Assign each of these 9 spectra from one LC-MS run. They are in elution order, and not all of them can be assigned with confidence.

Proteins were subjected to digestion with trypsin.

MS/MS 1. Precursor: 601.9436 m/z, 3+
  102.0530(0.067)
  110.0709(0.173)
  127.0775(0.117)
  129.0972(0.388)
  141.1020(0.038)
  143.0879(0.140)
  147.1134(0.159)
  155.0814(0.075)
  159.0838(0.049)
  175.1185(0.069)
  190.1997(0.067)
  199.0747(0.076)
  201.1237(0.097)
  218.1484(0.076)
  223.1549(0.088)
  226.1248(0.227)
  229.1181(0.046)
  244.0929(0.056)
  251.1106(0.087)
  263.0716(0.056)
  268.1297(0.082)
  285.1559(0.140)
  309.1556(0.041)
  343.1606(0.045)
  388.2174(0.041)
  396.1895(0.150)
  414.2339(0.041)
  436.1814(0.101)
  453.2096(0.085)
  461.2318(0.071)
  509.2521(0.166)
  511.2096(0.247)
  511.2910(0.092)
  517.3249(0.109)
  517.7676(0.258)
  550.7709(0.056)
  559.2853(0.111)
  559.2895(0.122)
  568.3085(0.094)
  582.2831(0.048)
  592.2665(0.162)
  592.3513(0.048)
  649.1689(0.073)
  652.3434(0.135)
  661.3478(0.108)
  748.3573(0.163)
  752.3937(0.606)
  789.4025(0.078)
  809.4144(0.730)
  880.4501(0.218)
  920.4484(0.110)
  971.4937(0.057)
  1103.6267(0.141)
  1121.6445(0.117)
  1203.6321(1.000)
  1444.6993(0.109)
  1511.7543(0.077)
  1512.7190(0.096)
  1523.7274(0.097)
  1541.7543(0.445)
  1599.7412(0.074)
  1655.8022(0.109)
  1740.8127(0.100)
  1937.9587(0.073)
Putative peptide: M[+15.9949]DPPRDDTAQTVNEAK [tentative]
Neutral mass: 1802.809 Da
Peak annotations: 147.1134 is y1 | 218.1484 is y2 | 461.2318 is y4 | 661.3478 is y6 | 789.4025 is y7 | 1444.6993 is y13 | 1541.7543 is y14 | 263.0716 is b2 | 201.1237 is y2-NH3 | 1523.7274 is y14-H2O | 102.0530 is imm E

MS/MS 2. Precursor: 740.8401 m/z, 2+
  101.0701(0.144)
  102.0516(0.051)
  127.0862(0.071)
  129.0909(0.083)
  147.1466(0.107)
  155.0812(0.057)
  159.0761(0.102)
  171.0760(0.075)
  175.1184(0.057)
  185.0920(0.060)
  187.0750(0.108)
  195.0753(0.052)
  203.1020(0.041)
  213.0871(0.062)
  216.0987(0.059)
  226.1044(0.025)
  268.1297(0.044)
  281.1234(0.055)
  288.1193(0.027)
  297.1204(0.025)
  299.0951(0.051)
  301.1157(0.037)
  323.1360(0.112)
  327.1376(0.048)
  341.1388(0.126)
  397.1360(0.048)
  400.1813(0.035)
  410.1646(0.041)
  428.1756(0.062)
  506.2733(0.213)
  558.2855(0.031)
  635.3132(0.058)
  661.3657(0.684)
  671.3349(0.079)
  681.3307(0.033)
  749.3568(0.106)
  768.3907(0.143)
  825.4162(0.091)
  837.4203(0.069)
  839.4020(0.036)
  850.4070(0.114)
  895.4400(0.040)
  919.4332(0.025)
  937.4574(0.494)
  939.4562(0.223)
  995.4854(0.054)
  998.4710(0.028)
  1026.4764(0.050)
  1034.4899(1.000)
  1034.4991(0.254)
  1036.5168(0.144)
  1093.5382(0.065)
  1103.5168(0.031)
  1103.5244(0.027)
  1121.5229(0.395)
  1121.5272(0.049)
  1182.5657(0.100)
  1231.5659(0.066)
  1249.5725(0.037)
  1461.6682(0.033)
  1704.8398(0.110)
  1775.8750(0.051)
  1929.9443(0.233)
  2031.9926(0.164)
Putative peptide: ETQSPSTNEPYAR picked at isotope +1 [firm]
Monoisotopic mass: 1478.6638 Da; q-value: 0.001; Neutral mass: 1479.666 Da (M+1 peak)
Peak annotations: 175.1184 is y1 | 506.2733 is y4 | 635.3132 is y5 | 749.3568 is y6 | 850.4070 is y7 | 1034.4899 is y9 | 1121.5229 is y10 | 1249.5725 is y11 | 919.4332 is y8-H2O | 1103.5168 is y10-H2O | 1231.5659 is y11-H2O | 213.0871 is b2-H2O | 428.1756 is b4-H2O | 203.1020 is a2 | 400.1813 is int QSPS | 101.0701 is imm Q

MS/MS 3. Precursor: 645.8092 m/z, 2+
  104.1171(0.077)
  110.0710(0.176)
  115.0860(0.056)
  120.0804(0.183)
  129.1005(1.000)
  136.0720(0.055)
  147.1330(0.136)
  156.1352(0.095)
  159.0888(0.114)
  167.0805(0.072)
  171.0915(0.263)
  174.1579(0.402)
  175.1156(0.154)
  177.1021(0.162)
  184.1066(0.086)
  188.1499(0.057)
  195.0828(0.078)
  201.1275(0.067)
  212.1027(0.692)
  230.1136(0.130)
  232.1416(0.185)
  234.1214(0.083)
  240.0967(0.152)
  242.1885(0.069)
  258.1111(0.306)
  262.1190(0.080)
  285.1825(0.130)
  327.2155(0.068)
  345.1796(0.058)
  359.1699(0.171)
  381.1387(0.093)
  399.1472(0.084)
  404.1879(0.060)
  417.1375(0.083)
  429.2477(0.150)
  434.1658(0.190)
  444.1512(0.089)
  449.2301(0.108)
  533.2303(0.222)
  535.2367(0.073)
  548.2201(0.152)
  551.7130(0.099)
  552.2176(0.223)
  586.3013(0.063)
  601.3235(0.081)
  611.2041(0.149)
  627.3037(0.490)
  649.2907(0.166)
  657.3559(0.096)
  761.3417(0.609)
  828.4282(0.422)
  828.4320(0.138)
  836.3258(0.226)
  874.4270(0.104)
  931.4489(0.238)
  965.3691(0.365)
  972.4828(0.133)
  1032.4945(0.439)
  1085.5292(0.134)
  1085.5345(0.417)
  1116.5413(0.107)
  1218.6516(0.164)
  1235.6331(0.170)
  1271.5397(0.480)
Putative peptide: QETGIDLENDR picked at isotope +1 [good]
Monoisotopic mass: 1288.5895 Da; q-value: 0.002; Neutral mass: 1289.604 Da (M+1 peak)
Peak annotations: 404.1879 is y3 | 533.2303 is y4 | 761.3417 is y6 | 874.4270 is y7 | 931.4489 is y8 | 1032.4945 is y9 | 258.1111 is b2 | 240.0967 is b2-H2O | 399.1472 is b4-NH3 | 230.1136 is a2

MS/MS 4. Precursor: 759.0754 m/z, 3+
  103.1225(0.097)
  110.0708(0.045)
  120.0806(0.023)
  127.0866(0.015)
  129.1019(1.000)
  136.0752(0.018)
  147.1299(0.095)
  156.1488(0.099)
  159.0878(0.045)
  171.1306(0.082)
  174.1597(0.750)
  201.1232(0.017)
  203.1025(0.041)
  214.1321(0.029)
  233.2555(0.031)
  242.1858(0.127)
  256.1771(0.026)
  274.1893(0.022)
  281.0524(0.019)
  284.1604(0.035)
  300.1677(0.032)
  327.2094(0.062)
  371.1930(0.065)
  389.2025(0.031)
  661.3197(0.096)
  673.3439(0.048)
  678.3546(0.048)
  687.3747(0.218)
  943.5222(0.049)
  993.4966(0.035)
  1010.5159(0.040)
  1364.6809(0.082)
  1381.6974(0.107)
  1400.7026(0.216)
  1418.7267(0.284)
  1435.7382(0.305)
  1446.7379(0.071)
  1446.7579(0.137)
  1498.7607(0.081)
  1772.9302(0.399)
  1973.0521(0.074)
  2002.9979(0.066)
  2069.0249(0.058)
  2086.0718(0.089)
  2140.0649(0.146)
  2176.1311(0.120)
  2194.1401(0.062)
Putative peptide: TTVSIPTKPYQDQKPGTSGLR picked at isotope +1 [good]
Monoisotopic mass: 2273.2016 Da; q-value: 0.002; Neutral mass: 2274.204 Da (M+1 peak)
Peak annotations: 687.3747 is y7 | 943.5222 is y9 | 1446.7379 is y13 | 1772.9302 is y16 | 1973.0521 is y18 | 203.1025 is b2 | 389.2025 is b4 | 284.1604 is b3-H2O | 371.1930 is b4-H2O | 136.0752 is imm Y

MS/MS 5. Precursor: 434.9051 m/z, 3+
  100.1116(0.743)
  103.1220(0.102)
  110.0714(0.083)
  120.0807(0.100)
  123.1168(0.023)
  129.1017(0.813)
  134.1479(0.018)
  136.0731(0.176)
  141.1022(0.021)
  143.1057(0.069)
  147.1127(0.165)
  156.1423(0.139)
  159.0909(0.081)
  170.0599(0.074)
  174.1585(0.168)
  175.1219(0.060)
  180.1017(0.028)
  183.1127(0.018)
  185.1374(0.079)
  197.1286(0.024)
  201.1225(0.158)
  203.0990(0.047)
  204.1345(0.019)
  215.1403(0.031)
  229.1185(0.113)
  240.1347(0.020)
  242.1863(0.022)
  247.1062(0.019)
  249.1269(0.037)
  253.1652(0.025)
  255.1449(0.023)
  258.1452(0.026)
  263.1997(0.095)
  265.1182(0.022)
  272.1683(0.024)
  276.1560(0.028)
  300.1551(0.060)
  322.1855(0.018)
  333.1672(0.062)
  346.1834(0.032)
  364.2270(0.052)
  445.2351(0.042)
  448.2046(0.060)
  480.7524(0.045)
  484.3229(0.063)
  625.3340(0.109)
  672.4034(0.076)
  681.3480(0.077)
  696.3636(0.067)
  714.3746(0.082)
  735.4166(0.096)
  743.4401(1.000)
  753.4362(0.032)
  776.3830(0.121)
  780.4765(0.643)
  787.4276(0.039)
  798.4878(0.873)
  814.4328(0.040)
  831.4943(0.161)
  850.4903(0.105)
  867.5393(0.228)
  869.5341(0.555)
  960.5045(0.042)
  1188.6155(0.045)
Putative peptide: none found
Neutral mass: 1301.693 Da

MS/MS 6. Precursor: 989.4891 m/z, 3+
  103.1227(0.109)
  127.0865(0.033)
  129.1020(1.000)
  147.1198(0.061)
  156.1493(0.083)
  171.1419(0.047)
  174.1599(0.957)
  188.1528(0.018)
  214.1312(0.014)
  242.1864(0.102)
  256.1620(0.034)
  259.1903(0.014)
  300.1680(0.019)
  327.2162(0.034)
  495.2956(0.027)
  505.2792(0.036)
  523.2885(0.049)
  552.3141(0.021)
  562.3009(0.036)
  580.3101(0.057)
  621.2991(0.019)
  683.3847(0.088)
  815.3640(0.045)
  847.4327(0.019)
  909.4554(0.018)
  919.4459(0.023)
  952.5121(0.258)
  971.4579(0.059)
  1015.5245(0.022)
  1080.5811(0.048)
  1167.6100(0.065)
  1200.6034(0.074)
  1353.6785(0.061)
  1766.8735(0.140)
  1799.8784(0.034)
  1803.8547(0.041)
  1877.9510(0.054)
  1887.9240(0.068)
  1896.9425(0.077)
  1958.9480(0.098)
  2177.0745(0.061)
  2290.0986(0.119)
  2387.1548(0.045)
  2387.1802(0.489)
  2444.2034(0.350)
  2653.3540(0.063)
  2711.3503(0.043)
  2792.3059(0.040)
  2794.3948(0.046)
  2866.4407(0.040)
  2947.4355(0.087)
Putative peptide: GPTGPIGPP[+15.9949]GPAGQP[+15.9949]GDKGESGAP[+15.9949]GVP[+15.9949]GIAGPR [speculative]
Neutral mass: 2965.445 Da
Peak annotations: 683.3847 is y7 | 952.5121 is y10 | 1080.5811 is y12 | 1167.6100 is y13 | 1353.6785 is y15 | 1766.8735 is y19 | 2177.0745 is y24 | 2290.0986 is y25 | 2387.1548 is y26 | 2444.2034 is y27 | 2711.3503 is y30 | 523.2885 is b6 | 580.3101 is b7 | 847.4327 is b10 | 1015.5245 is b12 | 1200.6034 is b14 | 1799.8784 is b20 | 2794.3948 is y31-H2O | 505.2792 is b6-H2O | 562.3009 is b7-H2O | 127.0865 is a2 | 495.2956 is a6 | 552.3141 is a7

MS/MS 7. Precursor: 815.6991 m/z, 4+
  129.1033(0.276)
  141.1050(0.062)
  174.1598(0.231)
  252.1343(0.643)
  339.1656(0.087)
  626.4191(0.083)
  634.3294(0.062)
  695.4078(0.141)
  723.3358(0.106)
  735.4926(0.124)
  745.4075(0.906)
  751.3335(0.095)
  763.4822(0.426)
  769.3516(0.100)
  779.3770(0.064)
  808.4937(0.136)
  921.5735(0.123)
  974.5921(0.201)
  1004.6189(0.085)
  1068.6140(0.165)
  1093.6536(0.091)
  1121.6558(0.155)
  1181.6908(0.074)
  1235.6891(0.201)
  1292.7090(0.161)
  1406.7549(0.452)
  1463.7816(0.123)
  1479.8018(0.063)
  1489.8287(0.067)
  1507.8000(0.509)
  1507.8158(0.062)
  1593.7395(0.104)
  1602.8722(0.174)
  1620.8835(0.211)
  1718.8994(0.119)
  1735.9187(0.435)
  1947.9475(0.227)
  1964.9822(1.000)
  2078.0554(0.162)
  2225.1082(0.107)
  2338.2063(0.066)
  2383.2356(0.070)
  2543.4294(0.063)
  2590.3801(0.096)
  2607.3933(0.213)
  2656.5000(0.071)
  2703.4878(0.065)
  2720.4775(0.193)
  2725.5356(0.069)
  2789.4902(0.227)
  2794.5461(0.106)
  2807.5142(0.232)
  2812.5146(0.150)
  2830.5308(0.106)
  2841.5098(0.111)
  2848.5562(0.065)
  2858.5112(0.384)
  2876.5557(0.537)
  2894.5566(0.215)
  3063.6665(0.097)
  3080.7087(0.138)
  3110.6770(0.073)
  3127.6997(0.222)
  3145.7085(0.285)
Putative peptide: unknown
Neutral mass: 3258.767 Da

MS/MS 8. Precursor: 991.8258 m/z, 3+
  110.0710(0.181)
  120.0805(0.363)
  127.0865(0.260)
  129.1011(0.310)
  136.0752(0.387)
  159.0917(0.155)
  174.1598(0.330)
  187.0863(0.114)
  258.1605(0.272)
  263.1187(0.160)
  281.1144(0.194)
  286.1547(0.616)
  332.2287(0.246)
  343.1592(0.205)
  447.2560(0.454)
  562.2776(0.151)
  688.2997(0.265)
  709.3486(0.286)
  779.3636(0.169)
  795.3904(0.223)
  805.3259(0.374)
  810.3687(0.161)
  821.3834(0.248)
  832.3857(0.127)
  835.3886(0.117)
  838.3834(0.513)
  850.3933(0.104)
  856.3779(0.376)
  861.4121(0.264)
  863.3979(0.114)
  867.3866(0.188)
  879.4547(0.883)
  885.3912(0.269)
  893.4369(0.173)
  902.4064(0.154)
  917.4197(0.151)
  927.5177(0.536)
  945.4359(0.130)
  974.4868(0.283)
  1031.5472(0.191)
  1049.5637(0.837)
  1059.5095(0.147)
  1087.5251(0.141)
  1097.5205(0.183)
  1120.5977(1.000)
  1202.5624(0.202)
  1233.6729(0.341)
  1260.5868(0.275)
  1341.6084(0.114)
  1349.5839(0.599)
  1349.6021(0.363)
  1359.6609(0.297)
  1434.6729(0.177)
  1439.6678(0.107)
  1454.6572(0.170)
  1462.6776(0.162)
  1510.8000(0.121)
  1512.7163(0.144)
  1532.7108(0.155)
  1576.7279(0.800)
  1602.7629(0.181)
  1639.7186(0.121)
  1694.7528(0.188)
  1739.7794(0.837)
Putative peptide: VWLSFTHDTDM[+15.9949]INYLAGIGLFDN[+0.9840]GKK picked at isotope +1 [fair]
Neutral mass: 2972.456 Da (M+1 peak)
Peak annotations: 332.2287 is y3 | 447.2560 is y4 | 562.2776 is y5 | 709.3486 is y6 | 879.4547 is y8 | 1049.5637 is y10 | 1120.5977 is y11 | 1233.6729 is y12 | 1510.8000 is y14 | 286.1547 is b2 | 1087.5251 is b9 | 1202.5624 is b10 | 1349.5839 is b11 | 1462.6776 is b12 | 1576.7279 is b13 | 1739.7794 is b14 | 1349.6021 is b24^2+ | 129.1011 is y1-H2O | 1031.5472 is y10-H2O | 1512.7163 is b13-CH4SO | 258.1605 is a2 | 1434.6729 is a12 | 110.0710 is imm H | 120.0805 is imm F | 136.0752 is imm Y | 159.0917 is imm W

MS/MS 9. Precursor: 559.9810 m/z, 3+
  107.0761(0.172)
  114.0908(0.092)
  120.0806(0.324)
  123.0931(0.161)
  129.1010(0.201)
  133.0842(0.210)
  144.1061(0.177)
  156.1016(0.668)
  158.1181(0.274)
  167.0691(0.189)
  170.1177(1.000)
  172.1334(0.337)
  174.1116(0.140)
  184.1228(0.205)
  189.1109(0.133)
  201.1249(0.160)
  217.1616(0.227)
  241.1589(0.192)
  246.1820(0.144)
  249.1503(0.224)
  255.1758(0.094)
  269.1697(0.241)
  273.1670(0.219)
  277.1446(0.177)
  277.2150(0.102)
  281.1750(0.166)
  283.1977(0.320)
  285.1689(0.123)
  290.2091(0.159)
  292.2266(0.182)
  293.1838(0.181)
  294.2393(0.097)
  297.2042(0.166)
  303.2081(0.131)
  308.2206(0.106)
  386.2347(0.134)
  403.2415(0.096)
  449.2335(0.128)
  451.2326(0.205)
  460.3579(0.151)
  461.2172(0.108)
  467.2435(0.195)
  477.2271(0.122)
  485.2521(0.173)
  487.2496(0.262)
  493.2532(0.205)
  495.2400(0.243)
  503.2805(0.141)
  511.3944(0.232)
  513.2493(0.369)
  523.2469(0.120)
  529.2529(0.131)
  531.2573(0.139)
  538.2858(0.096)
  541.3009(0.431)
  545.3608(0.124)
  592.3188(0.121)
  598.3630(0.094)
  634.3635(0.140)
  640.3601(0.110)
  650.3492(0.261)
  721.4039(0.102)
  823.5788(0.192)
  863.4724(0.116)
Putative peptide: LSVAESLLNVFAADVK picked at isotope +2 [fair]
Neutral mass: 1676.921 Da (M+2 peak)
Peak annotations: 246.1820 is y2 | 503.2805 is y5 | 650.3492 is y6 | 863.4724 is y8 | 201.1249 is b2 | 129.1010 is y1-H2O | 120.0806 is imm F